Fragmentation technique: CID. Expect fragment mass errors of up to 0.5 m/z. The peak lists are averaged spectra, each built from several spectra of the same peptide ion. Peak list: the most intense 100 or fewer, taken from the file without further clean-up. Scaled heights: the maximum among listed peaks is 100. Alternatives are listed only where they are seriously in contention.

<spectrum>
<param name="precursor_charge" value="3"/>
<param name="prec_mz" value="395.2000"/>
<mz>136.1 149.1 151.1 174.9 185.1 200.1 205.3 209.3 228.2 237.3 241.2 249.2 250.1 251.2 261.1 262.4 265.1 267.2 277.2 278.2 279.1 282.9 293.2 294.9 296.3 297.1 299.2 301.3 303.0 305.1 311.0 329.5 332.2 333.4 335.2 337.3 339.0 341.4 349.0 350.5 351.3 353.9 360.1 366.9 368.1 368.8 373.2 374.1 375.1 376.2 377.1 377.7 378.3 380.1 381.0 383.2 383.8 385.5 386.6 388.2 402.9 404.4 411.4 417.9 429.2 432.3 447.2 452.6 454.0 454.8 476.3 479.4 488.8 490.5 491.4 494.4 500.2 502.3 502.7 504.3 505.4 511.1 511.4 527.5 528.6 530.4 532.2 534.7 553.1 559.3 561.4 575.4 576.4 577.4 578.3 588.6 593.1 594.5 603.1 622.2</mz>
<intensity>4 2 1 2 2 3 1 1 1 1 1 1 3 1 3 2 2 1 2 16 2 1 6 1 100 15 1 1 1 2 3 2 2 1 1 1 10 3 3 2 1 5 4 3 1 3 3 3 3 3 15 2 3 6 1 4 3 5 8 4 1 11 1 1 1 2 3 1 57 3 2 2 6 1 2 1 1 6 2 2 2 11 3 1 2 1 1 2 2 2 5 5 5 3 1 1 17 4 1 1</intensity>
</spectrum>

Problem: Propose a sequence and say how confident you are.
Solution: {"YNVTDYRPR": 0.99}

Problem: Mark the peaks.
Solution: 296.3: y4^2+ | 454.0: y7^2+ | 593.1: b5 | 278.2: b2 | 377.1: b3 | 511.1: y8^2+ | 404.4: y6^2+ | 250.1: a2

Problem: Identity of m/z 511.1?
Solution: The identity of the m/z 511.1 peak is y8^2+: the last 8 residues (NVTDYRPR), charge 2+.

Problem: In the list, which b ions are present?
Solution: b2, b3 and b5.